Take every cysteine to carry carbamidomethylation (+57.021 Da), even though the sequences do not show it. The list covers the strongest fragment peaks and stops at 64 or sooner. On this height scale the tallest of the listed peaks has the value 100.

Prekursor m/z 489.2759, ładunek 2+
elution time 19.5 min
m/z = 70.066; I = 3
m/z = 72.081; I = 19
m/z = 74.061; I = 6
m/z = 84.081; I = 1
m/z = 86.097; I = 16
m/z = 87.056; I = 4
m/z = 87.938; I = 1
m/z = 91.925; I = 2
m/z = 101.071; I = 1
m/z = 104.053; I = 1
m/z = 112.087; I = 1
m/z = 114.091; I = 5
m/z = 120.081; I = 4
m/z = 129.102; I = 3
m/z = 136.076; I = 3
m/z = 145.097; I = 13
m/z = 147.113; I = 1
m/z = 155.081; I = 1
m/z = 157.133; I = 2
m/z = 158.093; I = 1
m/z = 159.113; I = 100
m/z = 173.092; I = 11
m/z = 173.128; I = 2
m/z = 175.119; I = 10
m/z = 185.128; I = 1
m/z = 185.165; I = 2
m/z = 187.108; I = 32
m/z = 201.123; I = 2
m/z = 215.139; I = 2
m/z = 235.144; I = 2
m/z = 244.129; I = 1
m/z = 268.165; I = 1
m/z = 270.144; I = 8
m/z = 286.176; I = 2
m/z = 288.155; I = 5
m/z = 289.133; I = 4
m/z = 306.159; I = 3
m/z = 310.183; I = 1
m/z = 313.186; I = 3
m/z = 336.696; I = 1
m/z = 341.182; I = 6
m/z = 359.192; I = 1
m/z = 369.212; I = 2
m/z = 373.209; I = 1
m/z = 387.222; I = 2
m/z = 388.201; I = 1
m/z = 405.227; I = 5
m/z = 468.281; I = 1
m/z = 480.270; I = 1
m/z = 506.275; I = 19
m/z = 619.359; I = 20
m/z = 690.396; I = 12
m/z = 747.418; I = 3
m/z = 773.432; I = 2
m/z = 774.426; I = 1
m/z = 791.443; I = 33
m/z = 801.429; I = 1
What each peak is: 175.119 = y1 +R, 306.159 = y2 +M, 405.227 = y3 +V, 506.275 = y4 +T, 619.359 = y5 +L, 310.183 = y5++, 690.396 = y6 +A, 791.443 = y7 +T, 187.108 = b2 +SV, 288.155 = b3 +T, 359.192 = b4 +A, 158.093 = y1-NH3, 289.133 = y2-NH3, 388.201 = y3-NH3, 336.696 = y6-H2O++, 773.432 = y7-H2O, 387.222 = y7-H2O++, 270.144 = b3-H2O, 341.182 = b4-H2O, 159.113 = a2, 480.270 = parent-H2O++, 145.097 = int. TA-CO, 155.081 = int. TA-H2O, 157.133 = int. AL-CO, 173.092 = int. TA, 173.128 = int. VT-CO, 185.128 = int. AL, 201.123 = int. VT, 215.139 = int. LT, 268.165 = int. TAL-H2O, 286.176 = int. TAL, 72.081 = immonium V, 74.061 = immonium T, 86.097 = immonium L/I, 104.053 = immonium M, 112.087 = immonium R-NH3
Top candidate: SVTALTVMR (0.99)
Formula: C41H76N12O13S | Calculated mass: 976.5376 Da | Share of listed intensity explained: 88% | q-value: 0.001 | Protein's organism: Coprothermobacter proteolyticus

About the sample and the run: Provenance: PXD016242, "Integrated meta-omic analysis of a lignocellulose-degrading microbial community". Sample conditions: organism: SEM1b microbial consortium (Ruminiclostridium thermocellum, Coprothermobacter proteolyticus, Methanothermobacter thermautotrophicus and others); material: cells from culture; medium: spruce cellulose medium; time: 13 h. Peptides were produced with trypsin as the protease. The instrument was Q Exactive, and the fragmentation method was HCD.